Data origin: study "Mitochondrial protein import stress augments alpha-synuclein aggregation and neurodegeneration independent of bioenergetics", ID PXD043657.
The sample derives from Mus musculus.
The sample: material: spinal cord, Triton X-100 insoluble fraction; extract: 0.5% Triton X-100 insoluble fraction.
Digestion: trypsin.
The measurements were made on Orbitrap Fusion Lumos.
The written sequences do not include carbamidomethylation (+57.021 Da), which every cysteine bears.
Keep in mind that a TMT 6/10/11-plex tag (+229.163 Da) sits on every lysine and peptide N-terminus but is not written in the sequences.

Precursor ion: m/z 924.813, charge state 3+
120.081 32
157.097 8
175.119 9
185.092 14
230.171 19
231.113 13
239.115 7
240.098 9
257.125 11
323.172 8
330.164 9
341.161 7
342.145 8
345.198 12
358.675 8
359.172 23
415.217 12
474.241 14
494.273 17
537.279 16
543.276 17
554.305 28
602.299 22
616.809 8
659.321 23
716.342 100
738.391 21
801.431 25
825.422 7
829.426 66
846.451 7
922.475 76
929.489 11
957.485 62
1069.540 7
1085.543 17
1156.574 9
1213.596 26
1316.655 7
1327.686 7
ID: DEQGGLQQFTLLGSFPSPSPGPAGR 99%
Mods: only the fixed ones | Formula: C120[13C]4H191N32[15N]O39 | Monoisotopic mass: 2771.4081 Da | Bonds covered: 16 of 24 | Observed mass: 2771.417 Da
Assigned peaks:
  716.342 b5
  922.475 y10
  829.426 b6
  957.485 b7
  120.081 immonium F
  554.305 y6
  1213.596 y13
  801.431 a6
  659.321 b4
  602.299 b3
  738.391 y8
  230.171 whole tag
  1085.543 b8
  537.279 y6-NH3
  185.092 int PS
  474.241 b2
  345.198 b1
  257.125 int QQ
  929.489 a7
  175.119 y1
  1156.574 y12
  157.097 int PS-CO
  323.172 int PGPA
  1069.540 y11
  825.422 y9